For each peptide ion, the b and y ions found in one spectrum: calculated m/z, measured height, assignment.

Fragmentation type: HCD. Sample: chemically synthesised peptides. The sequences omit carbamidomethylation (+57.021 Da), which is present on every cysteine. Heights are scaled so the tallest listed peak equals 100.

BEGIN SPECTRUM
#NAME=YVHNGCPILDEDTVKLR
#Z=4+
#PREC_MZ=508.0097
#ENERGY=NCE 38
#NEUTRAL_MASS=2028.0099
m/z Abund annotation
175.119 51.6 y1
257.624 1.9 b4++
258.187 1.5 y4++
263.139 4.5 b2
286.135 15.2 b5++
288.203 34.4 y2
308.711 11.9 y5++
366.150 4.9 b6++
366.224 19.1 y6++
400.198 50.5 b3
414.677 6.8 b7++
416.298 71.1 y3
430.745 32.7 y7++
433.582 3.6 y11+++
488.259 63.4 y8++
514.241 13.4 b4
515.366 45.8 y4
544.801 60.6 y9++
571.262 33.2 b5
601.343 6.9 y10++
616.414 91.5 y5
649.869 6.3 y11++
731.293 68.7 b6
731.441 75.1 y6
860.484 63.9 y7
941.430 3.8 b8
975.511 100.0 y8
1088.595 50.0 y9
1201.679 7.8 y10
END SPECTRUM

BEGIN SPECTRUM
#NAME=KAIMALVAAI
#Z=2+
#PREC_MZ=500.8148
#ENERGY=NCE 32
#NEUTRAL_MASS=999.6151
m/z Abund annotation
132.102 100.0 y1
203.139 56.5 y2
274.176 14.0 y3
313.223 8.0 b3
364.230 10.2 b7++
515.301 12.1 b5
628.385 88.7 b6
727.453 80.9 b7
798.491 66.0 b8
869.528 20.6 b9
END SPECTRUM

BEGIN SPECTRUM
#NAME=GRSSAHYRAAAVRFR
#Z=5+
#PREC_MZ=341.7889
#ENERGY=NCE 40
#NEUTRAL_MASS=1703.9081
m/z Abund annotation
151.085 1.1 b3++
175.119 100.0 y1
214.130 82.8 b2
239.648 3.3 y3++
289.182 8.4 y4++
298.649 8.9 b6++
301.162 45.3 b3
305.823 5.6 b8+++
316.195 11.4 y8+++
322.187 74.8 y2
324.701 23.1 y5++
329.502 1.9 b9+++
370.549 59.3 y9+++
380.180 2.8 b7++
388.194 87.1 b4
395.738 62.7 y7++
416.235 17.9 y10+++
439.914 6.3 y11+++
458.231 8.8 b8++
459.231 45.7 b5
468.925 3.2 y12+++
473.788 1.3 y8++
478.288 3.9 y3
493.749 2.6 b9++
529.268 5.3 b10++
555.320 2.5 y9++
564.786 1.4 b11++
577.357 1.6 y4
596.290 8.3 b6
648.394 3.9 y5
719.431 4.5 y6
790.468 4.9 y7
986.492 1.0 b9
END SPECTRUM

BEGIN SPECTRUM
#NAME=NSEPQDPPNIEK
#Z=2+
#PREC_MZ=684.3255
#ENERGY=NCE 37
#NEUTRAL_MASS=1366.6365
m/z Abund annotation
147.113 3.2 y1
202.082 14.9 b2
276.155 3.6 y2
331.125 8.7 b3
349.198 1.7 y6++
389.239 2.1 y3
503.282 3.1 y4
519.267 6.2 y9++
600.335 11.8 y5
697.388 100.0 y6
812.415 4.7 y7
940.473 1.5 y8
1037.526 9.9 y9
END SPECTRUM

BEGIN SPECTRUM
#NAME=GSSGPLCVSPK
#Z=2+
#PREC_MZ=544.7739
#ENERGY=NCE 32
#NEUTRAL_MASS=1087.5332
m/z Abund annotation
145.061 27.5 b2
147.113 90.6 y1
244.166 62.3 y2
331.198 39.2 y3
400.720 100.0 y7++
429.231 38.8 y8++
472.747 12.9 y9++
590.297 31.2 y5
703.381 26.8 y6
800.433 66.4 y7
857.455 42.7 y8
944.487 28.1 y9
END SPECTRUM

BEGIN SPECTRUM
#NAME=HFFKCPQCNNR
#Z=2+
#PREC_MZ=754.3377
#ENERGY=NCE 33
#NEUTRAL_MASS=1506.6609
m/z Abund annotation
175.119 6.8 y1
285.135 100.0 b2
403.205 3.6 y3
432.203 12.7 b3
538.740 4.6 y8++
612.274 4.1 y9++
685.808 12.7 y10++
788.347 60.9 y6
948.377 39.6 y7
1076.472 35.4 y8
1223.541 62.7 y9
1370.609 10.4 y10
END SPECTRUM

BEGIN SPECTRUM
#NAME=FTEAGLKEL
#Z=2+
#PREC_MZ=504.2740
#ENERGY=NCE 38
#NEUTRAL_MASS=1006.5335
m/z Abund annotation
132.102 23.5 y1
249.123 43.5 b2
261.145 3.6 y2
378.166 6.9 b3
389.239 100.0 y3
502.324 11.6 y4
506.225 2.1 b5
559.345 24.1 y5
619.309 1.8 b6
630.382 38.5 y6
759.425 21.0 y7
860.472 13.3 y8
876.446 3.4 b8
END SPECTRUM

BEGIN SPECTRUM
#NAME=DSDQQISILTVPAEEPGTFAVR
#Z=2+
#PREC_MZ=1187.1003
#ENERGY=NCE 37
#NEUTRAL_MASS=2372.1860
m/z Abund annotation
175.119 36.1 y1
203.066 10.8 b2
318.093 10.2 b3
345.224 9.3 y3
446.152 16.9 b4
574.210 27.3 b5
687.294 8.5 b6
747.415 66.9 y7
774.326 5.1 b7
876.457 16.0 y8
1173.590 100.0 y11
1272.658 13.9 y12
1373.706 24.0 y13
1486.790 22.0 y14
1599.874 4.2 y15
1686.906 13.5 y16
END SPECTRUM